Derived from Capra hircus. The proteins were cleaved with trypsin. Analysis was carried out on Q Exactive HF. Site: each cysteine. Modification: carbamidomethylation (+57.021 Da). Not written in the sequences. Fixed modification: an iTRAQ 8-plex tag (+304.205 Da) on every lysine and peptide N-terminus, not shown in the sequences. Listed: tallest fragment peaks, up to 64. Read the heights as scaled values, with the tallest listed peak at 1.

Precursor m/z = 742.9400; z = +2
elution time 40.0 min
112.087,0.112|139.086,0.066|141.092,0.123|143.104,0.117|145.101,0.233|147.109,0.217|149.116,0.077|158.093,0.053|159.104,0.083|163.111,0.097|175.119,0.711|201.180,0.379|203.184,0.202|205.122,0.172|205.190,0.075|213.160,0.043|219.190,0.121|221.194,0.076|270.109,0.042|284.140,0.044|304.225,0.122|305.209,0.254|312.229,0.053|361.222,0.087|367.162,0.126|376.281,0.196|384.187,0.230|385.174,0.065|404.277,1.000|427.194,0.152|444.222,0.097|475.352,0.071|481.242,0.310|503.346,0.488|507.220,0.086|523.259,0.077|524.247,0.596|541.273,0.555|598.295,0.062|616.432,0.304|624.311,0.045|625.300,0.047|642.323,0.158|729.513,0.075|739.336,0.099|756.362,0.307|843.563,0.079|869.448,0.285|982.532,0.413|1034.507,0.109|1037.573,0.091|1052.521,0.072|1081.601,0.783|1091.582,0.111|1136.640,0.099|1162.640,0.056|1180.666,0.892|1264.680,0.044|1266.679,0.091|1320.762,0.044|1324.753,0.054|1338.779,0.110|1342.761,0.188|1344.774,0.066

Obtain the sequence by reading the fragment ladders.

The uncharged mass of the precursor at m/z 742.9400 (2+) is 1483.865 Da.

y fragments, read from the C-terminus, starting with one water and one proton (19.018):
y1 175.119: +156.101 = R
y ion 444.222: +269.103 = residues not identified by this step
y ion 541.273: +97.051 = P
y ion 642.323: +101.050 = T
y ion 756.362: +114.039 = N
y ion 869.448: +113.086 = L/I
y ion 982.532: +113.084 = L/I
y ion 1081.601: +99.069 = V
Remainder from the last y ion to MH+: 403.27 = V with the terminal +304.21

b series, read from the N-terminus, starting from a proton (1.007):
b1 404.277: +403.270 = V with the terminal +304.21
b2 503.346: +99.069 = V
b3 616.432: +113.086 = L/I
b4 729.513: +113.081 = L/I
b5 843.563: +114.050 = N

These singly charged ions give only part of the sequence: VVLLNTP(269.103 Da)R. I and L are not distinguished.

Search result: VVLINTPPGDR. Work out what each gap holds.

269.103 = PGD (calculated 269.101)
Its calculated mass is 1483.867 Da, and the precursor gives 1483.865.

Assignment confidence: high, 99%
Fragment matches: 404.277 (b1), 1081.601 (y10), 175.119 (y1), 524.247 (y5-NH3), 541.273 (y5), 503.346 (b2), 982.532 (y9), 756.362 (y7), 616.432 (b3), 869.448 (y8), 376.281 (a1), 642.323 (y6), 427.194 (y4-NH3), 367.162 (int. PPGD), 112.087 (R-NH3 immonium), 739.336 (y7-NH3), 444.222 (y4), 843.563 (b5), 523.259 (y5-H2O), 729.513 (b4), 475.352 (a2), 158.093 (y1-NH3), 625.300 (y6-NH3), 624.311 (y6-H2O), 213.160 (int. VL), 270.109 (int. PGD)